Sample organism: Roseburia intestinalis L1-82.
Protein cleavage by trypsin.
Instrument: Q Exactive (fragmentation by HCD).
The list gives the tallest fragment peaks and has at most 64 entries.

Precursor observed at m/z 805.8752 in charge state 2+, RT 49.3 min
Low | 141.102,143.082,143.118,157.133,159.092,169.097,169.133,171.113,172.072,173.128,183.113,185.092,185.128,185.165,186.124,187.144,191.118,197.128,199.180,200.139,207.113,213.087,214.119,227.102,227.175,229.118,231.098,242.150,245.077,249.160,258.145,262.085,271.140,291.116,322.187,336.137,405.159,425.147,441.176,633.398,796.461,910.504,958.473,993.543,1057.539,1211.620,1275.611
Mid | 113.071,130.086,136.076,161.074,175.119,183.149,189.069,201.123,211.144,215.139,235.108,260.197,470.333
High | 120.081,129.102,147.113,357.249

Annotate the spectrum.
immonium F at 120.081, y1-H2O at 129.102, y1-NH3 at 130.086, immonium Y at 136.076, y1 at 147.113, a2 at 161.074, int LP-CO at 183.149, b2 at 189.069, int FS-CO at 207.113, int LP at 211.144, int FS at 235.108, y2 at 260.197, int M(+15.99)N at 262.085, b3 at 336.137, y3 at 357.249, b4-H2O at 405.159, int M(+15.99)NY at 425.147, int NYY at 441.176, y4 at 470.333, y5 at 633.398, y6 at 796.461, y7 at 910.504, y8-CH4SO at 993.543, y8 at 1057.539, y10-CH4SO at 1211.620, y10 at 1275.611

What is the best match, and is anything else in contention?
GMFSMM(+15.99)NYYLPLK, secure, 98%

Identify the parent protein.
Phosphoenolpyruvate carboxykinase (ATP) (pckA, C7GDF5), residues 207 to 219.

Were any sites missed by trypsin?
No site was missed.